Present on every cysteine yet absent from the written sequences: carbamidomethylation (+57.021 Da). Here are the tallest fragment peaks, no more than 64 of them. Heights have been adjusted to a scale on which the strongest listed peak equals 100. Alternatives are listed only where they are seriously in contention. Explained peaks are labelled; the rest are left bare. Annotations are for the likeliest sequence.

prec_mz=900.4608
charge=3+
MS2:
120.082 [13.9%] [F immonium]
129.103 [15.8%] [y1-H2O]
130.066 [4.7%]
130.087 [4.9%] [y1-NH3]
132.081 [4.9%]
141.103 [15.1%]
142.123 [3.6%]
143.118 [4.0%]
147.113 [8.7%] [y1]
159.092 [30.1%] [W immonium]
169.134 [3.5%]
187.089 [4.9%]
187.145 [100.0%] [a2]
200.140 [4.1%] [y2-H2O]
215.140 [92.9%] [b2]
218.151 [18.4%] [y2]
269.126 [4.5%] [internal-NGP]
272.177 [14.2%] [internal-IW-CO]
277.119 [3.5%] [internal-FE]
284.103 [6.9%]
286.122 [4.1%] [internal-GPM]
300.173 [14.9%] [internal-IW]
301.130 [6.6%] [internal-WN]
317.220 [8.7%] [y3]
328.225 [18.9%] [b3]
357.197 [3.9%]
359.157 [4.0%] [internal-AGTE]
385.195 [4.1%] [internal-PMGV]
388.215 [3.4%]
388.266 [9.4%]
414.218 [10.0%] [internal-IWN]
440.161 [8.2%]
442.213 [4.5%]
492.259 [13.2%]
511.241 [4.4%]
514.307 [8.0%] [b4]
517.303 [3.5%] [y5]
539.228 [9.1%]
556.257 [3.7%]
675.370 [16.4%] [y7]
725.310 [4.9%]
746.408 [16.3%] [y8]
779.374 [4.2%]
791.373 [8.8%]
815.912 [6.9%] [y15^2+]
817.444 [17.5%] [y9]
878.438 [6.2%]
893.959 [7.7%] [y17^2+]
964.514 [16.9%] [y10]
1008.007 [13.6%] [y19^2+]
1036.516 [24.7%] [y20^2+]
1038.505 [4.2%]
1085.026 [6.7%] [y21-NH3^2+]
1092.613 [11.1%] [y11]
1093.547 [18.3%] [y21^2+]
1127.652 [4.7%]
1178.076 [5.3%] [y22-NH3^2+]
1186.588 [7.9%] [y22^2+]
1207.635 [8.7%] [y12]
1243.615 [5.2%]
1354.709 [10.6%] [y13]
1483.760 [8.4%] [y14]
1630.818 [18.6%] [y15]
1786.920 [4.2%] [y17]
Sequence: TIIWNGPMGVFEFDKFAAGTEAVAK
P(correct): 99%
Mods: none
Formula: C126H187N29O35S
Calculated monoisotopic mass: 2698.3465 Da
Precursor mass error: +5.2 ppm
Share of listed intensity explained: 81%
Backbone bonds with an ion: 19 of 24
Precursor neutral mass: 2698.361 Da
Residues whose order the peaks leave open: T1-I2, P7-M8, G9-V10, G19-T20, E21-A22

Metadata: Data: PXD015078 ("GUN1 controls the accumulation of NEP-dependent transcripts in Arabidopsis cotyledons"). Species: Arabidopsis thaliana. Experimental condition: strain: Col-0; genotype: wild type; material: seedlings (cotyledons); treatment: none (no lincomycin); time: 6 days after sowing; extract: soluble protein fraction. Proteolysis was carried out with trypsin. MS used: Q Exactive.